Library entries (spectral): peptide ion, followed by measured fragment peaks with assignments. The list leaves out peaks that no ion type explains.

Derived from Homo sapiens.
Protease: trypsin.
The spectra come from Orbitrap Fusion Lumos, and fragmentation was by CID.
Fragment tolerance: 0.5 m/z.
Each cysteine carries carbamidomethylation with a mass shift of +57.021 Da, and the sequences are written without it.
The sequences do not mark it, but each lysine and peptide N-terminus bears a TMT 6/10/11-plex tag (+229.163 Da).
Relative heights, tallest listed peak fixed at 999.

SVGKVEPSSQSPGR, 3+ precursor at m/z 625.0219
312.19	31	y3-NH3
317.17	55	b1
329.13	41	y3
415.77	128	b4++
465.33	134	b5++
529.91	999	b6++
619.03	335	p-H2O+++
729.55	344	y12++ or b10++
773.03	355	b11++
779.03	176	y13++
815.43	733	y8
816.42	114	y8 M+1
849.96	160	b13++
944.46	61	y9
945.53	26	y9 M+1
1043.53	40	y10
1058.65	47	b6
Conf.: very high

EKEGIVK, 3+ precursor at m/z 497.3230
331.18	83	a1
359.08	336	b1 or b2++
376.27	363	y1
377.28	69	y1 M+1
423.33	999	b3++
452.00	650	b4++
475.35	498	y2
476.32	182	y2 M+1
491.46	243	p-H2O+++
508.47	408	b5++
558.13	449	b6++
566.58	570	y6++
588.50	156	y3
589.43	72	y3 M+1
645.46	517	y4
774.57	150	y5
1114.65	37	b6
Conf.: very high

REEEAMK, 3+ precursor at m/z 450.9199
322.69	384	b3++
359.32	106	y1-NH3
376.26	429	y1
377.34	114	y1 M+1
387.27	434	b4++
418.72	189	y5++
444.96	999	p-H2O+++
488.24	125	b6++
507.34	394	y2
561.37	84	y3-NH3
578.40	392	y3
579.48	88	y3 M+1
627.44	116	b3-NH3
707.42	163	y4
Conf.: very high

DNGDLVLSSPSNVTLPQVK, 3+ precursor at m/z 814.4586
376.21	150	y1
656.52	121	y10++
700.44	874	y4
701.45	213	y4 M+1
715.32	84	b12++
743.88	107	y12++
764.60	999	b13++
800.12	229	y13++
843.39	75	b6
862.72	766	b15-H2O++
871.88	125	b15++
914.63	332	y6
915.56	174	y6 M+1
954.56	61	y16-H2O++
956.50	181	b7
1043.45	122	b8
1130.57	63	b9
Conf.: very high

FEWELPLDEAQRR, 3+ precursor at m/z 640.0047
265.68	88	y4++
330.17	388	y5++
492.82	155	y8++
506.36	269	b2
513.19	64	y4-NH3
549.38	999	y9++
659.33	81	y5
692.35	108	b3
706.95	490	y11++
771.45	153	y12++
793.38	131	a4
821.45	900	b4
822.43	130	b4 M+1
872.56	539	b12++
934.47	523	b5
935.57	131	b5 M+1
1259.53	162	b8
Conf.: very high